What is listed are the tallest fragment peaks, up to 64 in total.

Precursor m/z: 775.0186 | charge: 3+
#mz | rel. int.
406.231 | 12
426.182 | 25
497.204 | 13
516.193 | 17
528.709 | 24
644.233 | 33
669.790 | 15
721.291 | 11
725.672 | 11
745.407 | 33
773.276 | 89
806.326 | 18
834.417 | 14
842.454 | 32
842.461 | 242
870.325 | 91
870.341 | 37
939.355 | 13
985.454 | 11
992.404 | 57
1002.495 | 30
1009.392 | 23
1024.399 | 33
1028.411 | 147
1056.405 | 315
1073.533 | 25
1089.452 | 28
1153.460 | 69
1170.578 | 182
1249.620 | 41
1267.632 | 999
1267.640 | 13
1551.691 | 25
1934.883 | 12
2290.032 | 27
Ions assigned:
y4+ 406.23
y7+ +PLE 745.41
y8+ +P 842.46
y9+ +C[+57.0215] 1002.50
y10+ +A 1073.53
y11+ +P 1170.58
y12+ +P 1267.63
b5+ 644.23
b6+ +E 773.28
b7+ +P 870.33
b8+ +W 1056.41
b8++ 528.71
b9+ +P 1153.46
y9-NH3+ 985.45
y12-H2O+ 1249.62
b7-CH4SO+ 806.33
b8-CH4SO+ 992.40
a8+ 1028.41
internal PPAC[+57.0215] 426.18
Shortlist:
* M[+15.9949]ETHEEPWPPAC[+57.0215]PPLETASK: high, 99%
Modifications: oxidation on M1 and carbamidomethylation on C12
Mass error: +1.8 ppm
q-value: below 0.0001

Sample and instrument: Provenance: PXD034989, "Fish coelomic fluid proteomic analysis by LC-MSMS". Peptides were generated by digestion with trypsin. The instrument in this experiment was timsTOF Pro.